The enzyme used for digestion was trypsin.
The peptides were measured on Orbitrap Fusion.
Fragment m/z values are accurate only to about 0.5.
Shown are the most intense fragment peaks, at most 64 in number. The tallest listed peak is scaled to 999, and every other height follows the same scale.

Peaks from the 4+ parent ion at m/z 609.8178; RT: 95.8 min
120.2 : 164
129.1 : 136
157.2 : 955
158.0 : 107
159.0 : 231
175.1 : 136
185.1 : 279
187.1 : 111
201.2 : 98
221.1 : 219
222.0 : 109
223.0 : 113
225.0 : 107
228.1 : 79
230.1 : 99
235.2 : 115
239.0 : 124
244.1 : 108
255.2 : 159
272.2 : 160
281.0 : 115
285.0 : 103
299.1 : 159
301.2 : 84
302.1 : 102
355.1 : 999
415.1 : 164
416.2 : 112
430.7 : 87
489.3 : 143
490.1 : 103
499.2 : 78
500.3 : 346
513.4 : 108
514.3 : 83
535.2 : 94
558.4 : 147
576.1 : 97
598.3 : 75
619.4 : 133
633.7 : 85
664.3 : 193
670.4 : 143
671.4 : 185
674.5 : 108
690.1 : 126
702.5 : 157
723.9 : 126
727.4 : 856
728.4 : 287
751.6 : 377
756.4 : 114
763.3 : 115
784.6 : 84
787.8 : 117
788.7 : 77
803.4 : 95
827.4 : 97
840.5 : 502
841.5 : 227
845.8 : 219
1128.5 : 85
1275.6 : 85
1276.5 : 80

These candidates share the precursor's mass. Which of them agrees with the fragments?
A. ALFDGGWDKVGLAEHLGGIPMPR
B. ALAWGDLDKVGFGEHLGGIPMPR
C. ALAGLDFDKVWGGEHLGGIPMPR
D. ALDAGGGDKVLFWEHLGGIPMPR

ALFDGGWDKVGLAEHLGGIPMPR, option A. Matched b and y fragment ions: 17 for A, 12 for B, 12 for C and 11 for D.

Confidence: 0.99
Fragment assignments: 120.2 is immonium F, 157.2 is a(2) or y(1)-H2O, 159.0 is immonium W, 175.1 is y(1), 185.1 is b(2), 255.2 is y(2)-NH3, 272.2 is y(2), 489.3 is y(9)²⁺, 500.3 is y(4), 664.3 is y(19)³⁺, 670.4 is y(6), 674.5 is y(13)²⁺, 702.5 is y(20)³⁺, 723.9 is y(14)²⁺, 727.4 is y(7), 728.4 is y(7) isotope, 751.6 is y(21)³⁺, 840.5 is y(8), 841.5 is y(8) isotope, 845.8 is y(16)²⁺, 1128.5 is b(11)-H2O